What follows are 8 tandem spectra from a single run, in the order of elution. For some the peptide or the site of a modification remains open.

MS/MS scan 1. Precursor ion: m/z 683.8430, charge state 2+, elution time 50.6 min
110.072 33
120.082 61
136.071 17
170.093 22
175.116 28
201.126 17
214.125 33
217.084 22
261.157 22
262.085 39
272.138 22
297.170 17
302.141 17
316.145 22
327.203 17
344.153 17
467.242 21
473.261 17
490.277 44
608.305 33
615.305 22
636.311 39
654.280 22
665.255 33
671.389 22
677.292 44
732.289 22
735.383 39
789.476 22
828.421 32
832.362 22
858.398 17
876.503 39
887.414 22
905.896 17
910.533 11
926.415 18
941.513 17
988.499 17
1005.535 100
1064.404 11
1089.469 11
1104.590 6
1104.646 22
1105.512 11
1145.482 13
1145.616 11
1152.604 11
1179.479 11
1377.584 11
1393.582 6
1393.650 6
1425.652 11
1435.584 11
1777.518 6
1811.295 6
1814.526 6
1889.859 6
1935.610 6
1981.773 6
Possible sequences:
* NM[+15.9949]VESLSVPAFR selected as M+1 0.90
Backbone bonds with an ion: 6 of 11
Peaks accounted for: 175.116 y1 | 490.277 y4 | 789.476 y7 | 876.503 y8 | 1005.535 y9 | 1104.590 y10 | 262.085 b2 | 988.499 y9-17 | 858.398 b8-18 | 120.082 Imm-F

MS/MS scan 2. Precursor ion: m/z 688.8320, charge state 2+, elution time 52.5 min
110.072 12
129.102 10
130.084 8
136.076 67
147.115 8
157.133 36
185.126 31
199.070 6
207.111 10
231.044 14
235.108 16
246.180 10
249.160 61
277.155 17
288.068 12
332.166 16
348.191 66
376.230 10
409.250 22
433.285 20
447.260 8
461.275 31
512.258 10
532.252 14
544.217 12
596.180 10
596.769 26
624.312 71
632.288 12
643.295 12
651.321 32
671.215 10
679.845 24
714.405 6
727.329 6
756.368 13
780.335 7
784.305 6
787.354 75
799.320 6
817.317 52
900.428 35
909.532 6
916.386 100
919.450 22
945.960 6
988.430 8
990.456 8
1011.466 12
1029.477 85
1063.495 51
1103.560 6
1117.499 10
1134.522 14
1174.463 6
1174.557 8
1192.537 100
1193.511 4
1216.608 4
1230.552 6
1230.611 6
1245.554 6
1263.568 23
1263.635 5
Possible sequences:
* LAYIVC[+305.0682]YVK 0.90
Backbone bonds with an ion: 8 of 8
Peaks accounted for: 147.115 y1 | 246.180 y2 | 409.250 y3 | 817.317 y4 | 916.386 y5 | 1029.477 y6 | 1192.537 y7 | 596.769 y7^2 | 1263.568 y8 | 632.288 y8^2 | 185.126 b2 | 348.191 b3 | 461.275 b4 | 1230.552 b8 | 129.102 y1-18 | 130.084 y1-17 | 157.133 a2 | 207.111 int(AY-28) | 235.108 int(AY) | 249.160 int(YI-28) | 277.155 int(YI) | 447.260 int(AYIV) | 671.215 int(VC[+305.0682]Y) | 136.076 Imm-Y

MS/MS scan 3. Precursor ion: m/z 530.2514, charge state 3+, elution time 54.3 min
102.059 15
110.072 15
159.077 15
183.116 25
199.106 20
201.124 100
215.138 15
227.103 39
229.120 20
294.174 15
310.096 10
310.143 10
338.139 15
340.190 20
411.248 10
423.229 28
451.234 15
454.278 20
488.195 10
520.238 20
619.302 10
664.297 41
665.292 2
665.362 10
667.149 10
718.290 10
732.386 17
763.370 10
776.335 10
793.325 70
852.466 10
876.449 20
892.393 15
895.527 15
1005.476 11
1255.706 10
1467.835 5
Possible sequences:
* DIEPEIVPLC[+305.0682]R 0.35
Peaks accounted for: 793.325 y4 | 892.393 y5 | 1005.476 y6 | 229.120 b2 | 201.124 a2 | 718.290 int(VPLC[+305.0682])

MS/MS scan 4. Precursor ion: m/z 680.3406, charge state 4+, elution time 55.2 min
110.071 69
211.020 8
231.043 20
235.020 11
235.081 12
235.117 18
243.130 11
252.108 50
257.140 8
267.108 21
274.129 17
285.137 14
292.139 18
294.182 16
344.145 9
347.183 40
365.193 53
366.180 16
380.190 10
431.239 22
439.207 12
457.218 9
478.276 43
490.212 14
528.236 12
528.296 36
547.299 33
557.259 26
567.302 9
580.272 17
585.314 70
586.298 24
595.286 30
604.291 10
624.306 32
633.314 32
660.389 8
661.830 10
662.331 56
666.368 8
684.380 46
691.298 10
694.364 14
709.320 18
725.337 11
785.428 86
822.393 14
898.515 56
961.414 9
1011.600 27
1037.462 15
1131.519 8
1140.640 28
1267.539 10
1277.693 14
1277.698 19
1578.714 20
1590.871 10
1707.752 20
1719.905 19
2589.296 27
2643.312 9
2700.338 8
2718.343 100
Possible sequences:
* HNIIC[+305.0682]IEDVVHEILTVGPHFK 0.75
Peaks accounted for: 294.182 y2 | 431.239 y3 | 528.296 y4 | 585.314 y5 | 684.380 y6 | 785.428 y7 | 898.515 y8 | 1011.600 y9 | 1140.640 y10 | 1277.698 y11 | 1590.871 y14 | 1719.905 y15 | 252.108 b2 | 365.193 b3 | 478.276 b4 | 1578.714 b11 | 1707.752 b12 | 235.081 b2-17 | 347.183 b3-18 | 2718.343 precursor | 235.117 int(PH) | 257.140 int(HF-28) | 267.108 int(HE) | 285.137 int(HF) | 292.139 int(GPH) | 344.145 int(EDV) | 380.190 int(HEI) | 439.207 int(GPHF) | 110.071 Imm-H

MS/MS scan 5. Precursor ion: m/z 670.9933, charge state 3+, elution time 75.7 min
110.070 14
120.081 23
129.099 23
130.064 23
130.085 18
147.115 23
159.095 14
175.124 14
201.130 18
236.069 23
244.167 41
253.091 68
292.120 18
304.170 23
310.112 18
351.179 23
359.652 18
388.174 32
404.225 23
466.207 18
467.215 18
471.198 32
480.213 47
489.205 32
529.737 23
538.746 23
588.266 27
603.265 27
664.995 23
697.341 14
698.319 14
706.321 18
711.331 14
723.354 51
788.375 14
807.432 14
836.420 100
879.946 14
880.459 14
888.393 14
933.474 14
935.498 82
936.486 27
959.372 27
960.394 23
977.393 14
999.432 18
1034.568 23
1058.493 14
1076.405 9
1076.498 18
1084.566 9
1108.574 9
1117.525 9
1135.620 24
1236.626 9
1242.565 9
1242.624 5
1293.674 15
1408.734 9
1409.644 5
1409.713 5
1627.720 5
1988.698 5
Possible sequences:
* DHGGVHDGTTVVLW[+3.9949]EWAK 0.80
* DHGGVHDGTTVVLWEW[+3.9949]AK 0.05
Peaks accounted for for the leading candidate: 147.115 y1 | 404.225 y3 | 723.354 y5 | 836.420 y6 | 935.498 y7 | 1034.568 y8 | 1135.620 y9 | 1293.674 y11 | 1408.734 y12 | 879.946 y16^2 | 253.091 b2 | 310.112 b3 | 466.207 b5 | 603.265 b6 | 359.652 b7^2 | 977.393 b10 | 489.205 b10^2 | 538.746 b11^2 | 588.266 b12^2 | 130.085 y1-17 | 706.321 y5-17 | 529.737 b11-18^2 | 888.393 b16-18^2 | 664.995 precursor-18^3 | 351.179 int(HGGV) | 110.070 Imm-H

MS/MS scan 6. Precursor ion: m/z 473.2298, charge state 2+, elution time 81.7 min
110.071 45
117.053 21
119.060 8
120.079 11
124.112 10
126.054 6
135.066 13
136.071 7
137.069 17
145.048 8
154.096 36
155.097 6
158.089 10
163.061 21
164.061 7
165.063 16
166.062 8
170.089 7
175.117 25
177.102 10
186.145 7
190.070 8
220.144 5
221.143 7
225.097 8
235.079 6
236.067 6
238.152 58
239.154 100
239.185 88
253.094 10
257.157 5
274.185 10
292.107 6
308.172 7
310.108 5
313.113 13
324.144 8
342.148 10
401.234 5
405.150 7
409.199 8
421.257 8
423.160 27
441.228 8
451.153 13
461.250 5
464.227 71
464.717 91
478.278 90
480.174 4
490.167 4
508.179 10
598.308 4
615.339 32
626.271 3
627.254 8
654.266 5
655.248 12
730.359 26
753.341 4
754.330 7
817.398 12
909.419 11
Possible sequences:
* QSDHGFVR 0.99
Backbone bonds with an ion: 7 of 7; Peptide ends: one end was not made by the enzyme
Peaks accounted for: 175.117 y1 | 274.185 y2 | 421.257 y3 | 478.278 y4 | 615.339 y5 | 308.172 y5^2 | 730.359 y6 | 817.398 y7 | 409.199 y7^2 | 257.157 y2-17 | 461.250 y4-17 | 598.308 y5-17 | 313.113 b3-18 | 451.153 b4-17 | 508.179 b5-17 | 654.266 b6-18 | 655.248 b6-17 | 753.341 b7-18 | 754.330 b7-17 | 464.227 precursor-18^2 | 464.717 precursor-17^2 | 225.097 int(DH-28) | 253.094 int(DH) | 441.228 int(HGFV) | 110.071 Imm-H | 120.079 Imm-F

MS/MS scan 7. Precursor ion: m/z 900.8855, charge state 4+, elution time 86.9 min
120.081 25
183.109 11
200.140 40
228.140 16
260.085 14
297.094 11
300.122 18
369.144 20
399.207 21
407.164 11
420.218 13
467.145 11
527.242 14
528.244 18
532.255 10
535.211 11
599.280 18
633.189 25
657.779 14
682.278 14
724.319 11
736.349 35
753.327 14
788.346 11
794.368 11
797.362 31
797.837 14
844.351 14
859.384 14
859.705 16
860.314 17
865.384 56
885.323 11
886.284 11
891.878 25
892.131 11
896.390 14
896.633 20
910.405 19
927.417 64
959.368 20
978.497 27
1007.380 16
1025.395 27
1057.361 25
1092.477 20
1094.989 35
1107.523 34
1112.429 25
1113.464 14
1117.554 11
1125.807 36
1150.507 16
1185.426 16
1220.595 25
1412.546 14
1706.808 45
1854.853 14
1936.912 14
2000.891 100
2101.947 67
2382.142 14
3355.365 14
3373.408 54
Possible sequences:
* NLPSDS[+79.9663]PSFSGDQSTFM[+15.9949]LDEELELEHAEHSR 0.75
* NLPSDSPS[+79.9663]FSGDQSTFM[+15.9949]LDEELELEHAEHSR 0.10
* NLPSDSPSFS[+79.9663]GDQSTFM[+15.9949]LDEELELEHAEHSR 0.05
Peaks accounted for for the leading candidate: 399.207 y3 | 528.244 y4 | 599.280 y5 | 736.349 y6 | 865.384 y7 | 1107.523 y9 | 1220.595 y10 | 797.362 y13^2 | 1706.808 y14 | 927.417 y15^2 | 2000.891 y16 | 2101.947 y17 | 1094.989 y18^2 | 859.384 y22^3 | 3373.408 y29 | 527.242 b5 | 1025.395 b9 | 1112.429 b10 | 1412.546 b13 | 788.346 y13-18^2 | 1150.507 y19-17^2 | 3355.365 y29-18 | 860.314 b8-18 | 1007.380 b9-18 | 200.140 a2 | 896.390 precursor-18^4 | 896.633 precursor-17^4 | 260.085 int(SGD) | 120.081 Imm-F

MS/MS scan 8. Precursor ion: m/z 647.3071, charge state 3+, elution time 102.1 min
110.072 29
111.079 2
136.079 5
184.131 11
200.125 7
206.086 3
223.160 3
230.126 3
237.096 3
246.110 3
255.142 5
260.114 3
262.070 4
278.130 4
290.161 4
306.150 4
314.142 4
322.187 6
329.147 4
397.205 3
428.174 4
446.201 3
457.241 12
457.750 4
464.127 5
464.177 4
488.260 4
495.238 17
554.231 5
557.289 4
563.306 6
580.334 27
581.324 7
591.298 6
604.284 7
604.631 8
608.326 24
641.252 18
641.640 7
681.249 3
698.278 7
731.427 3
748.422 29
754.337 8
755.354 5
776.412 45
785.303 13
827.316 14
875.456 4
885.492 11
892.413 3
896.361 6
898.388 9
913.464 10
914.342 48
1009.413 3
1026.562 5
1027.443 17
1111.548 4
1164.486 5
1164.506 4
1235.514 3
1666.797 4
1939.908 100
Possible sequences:
* RHSNIPAHISPC[+305.0682]FR 0.85
Backbone bonds with an ion: 9 of 13
Peaks accounted for: 322.187 y2 | 827.316 y4 | 914.342 y5 | 1027.443 y6 | 1164.486 y7 | 1235.514 y8 | 892.413 y13^2 | 495.238 b4 | 608.326 b5 | 776.412 b7 | 913.464 b8 | 457.241 b8^2 | 1026.562 b9 | 557.289 b10^2 | 1009.413 y6-18 | 591.298 b5-17 | 748.422 a7 | 641.640 precursor-17^3 | 110.072 Imm-H

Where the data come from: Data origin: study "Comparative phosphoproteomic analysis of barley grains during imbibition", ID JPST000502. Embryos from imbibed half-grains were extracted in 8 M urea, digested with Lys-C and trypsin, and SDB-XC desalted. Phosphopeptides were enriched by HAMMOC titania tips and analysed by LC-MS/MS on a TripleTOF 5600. Conditions of this sample: organism: Hordeum vulgare; strain: Golden Promise; material: embryo; extract: phosphopeptide enrichment (HAMMOC, titania). Enzymatic digestion was performed using trypsin. Spectrometer: TripleTOF 5600.